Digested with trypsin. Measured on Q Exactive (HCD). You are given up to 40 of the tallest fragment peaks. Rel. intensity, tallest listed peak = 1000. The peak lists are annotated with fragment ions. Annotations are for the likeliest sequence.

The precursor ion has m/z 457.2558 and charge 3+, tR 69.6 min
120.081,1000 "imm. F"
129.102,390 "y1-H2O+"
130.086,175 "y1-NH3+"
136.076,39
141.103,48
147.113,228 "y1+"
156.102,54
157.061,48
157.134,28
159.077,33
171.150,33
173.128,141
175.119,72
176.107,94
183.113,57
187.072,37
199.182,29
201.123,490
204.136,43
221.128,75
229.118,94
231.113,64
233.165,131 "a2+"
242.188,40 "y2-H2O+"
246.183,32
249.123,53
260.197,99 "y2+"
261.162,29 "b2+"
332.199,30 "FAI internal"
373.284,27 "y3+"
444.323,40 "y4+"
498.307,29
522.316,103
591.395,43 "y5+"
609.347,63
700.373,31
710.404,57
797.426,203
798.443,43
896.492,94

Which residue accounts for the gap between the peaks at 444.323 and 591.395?
The interval measures 147.072 and matches phenylalanine (F), residue mass 147.068.

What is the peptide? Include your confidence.
FLKENM[+15.9949]FAIIK [confident]

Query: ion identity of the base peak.
m/z 120.081 represents imm. F, namely the immonium ion of phenylalanine.